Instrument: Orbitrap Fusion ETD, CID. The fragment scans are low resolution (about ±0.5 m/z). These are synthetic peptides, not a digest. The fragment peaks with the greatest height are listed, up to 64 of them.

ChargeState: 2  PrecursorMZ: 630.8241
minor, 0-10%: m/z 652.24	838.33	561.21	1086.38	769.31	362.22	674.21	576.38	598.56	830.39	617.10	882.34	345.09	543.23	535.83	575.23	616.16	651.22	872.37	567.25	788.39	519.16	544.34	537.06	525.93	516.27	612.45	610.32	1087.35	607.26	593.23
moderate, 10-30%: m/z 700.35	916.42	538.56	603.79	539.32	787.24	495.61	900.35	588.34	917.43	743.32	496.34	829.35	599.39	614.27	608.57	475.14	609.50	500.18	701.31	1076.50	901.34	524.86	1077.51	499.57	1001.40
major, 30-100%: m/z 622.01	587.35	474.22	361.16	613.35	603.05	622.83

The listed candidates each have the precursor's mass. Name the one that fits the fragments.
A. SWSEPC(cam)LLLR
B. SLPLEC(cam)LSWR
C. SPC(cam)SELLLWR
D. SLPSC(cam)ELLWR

SPC(cam)SELLLWR, candidate C.

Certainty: secure, 99%
Peak identities:
622.01,parent-H2O++
587.35,y4+ or y9++
474.22,y3+
361.16,y2+
700.35,y5+
916.42,y7+
787.24,b7+
900.35,b8+
829.35,y6+
475.14,y3+ M+1
701.31,y5+ M+1
1076.50,y8+
901.34,b8+ M+1
561.21,b5+
1086.38,b9+
769.31,b7-H2O+
362.22,y2+ M+1
674.21,b6+
830.39,y6+ M+1
882.34,b8-H2O+
345.09,b3+
543.23,b5-H2O+
872.37,a8+
788.39,b7+ M+1
1087.35,b9+ M+1